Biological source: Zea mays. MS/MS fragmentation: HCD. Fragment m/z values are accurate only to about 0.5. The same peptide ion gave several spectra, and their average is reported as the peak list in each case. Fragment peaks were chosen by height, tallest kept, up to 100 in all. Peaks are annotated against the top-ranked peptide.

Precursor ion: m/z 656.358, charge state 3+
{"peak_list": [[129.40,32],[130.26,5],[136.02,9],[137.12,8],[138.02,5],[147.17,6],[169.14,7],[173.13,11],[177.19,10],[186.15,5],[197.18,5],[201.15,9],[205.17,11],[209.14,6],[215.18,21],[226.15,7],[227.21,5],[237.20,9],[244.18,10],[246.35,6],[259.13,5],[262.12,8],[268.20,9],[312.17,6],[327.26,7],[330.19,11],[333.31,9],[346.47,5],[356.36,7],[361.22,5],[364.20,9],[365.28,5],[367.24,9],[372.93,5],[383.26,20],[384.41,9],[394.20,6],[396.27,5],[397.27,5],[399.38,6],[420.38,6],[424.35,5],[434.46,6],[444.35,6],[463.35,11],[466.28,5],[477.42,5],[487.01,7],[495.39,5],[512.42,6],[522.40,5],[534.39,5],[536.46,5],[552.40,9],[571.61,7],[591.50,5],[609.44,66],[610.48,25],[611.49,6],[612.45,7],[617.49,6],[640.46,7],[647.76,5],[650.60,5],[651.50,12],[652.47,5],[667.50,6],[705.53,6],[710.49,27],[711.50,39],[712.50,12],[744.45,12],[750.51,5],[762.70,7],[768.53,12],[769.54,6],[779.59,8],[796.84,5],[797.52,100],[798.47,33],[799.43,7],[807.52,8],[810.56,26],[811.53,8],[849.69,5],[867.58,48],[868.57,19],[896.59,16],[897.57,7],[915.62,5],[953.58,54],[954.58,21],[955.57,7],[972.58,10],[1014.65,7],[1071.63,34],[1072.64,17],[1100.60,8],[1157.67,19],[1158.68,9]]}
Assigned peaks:
y1 +K: 147.17
y2 +V: 246.35
y3 +H: 383.26
y4 +E: 512.42
y5 +P: 609.44
y6 +T: 710.49
y7 +S: 797.52
y8 +V: 896.59
y9 +G: 953.58
y9++: 477.42
y10 +F: 1100.60
y11 +G: 1157.67
b2 +VT: 201.15
b4 +DK: 444.35
b6 +PV: 640.46
b7 +A: 711.50
b8 +V: 810.56
b9 +G: 867.58
b9++: 434.46
b10 +F: 1014.65
b11 +G: 1071.63
b11++: 536.46
y5-H2O: 591.50
y7-H2O: 779.59
a2: 173.13
y5 isotope: 610.48
b7 isotope: 712.50
y7 isotope: 798.47
b8 isotope: 811.53
b9 isotope: 868.57
y8 isotope: 897.57
y9 isotope: 954.58
b11 isotope: 1072.64
y11 isotope: 1158.68
Suggested sequence: VTDKPVAVGFGVSTPEHVK (prob. 99%)
Modified residues: none
Formula: C89H143N23O27
Monoisotopic mass: 1966.0524 Da
Residues the ladder does not order: V1-T2, D3-K4, P5-V6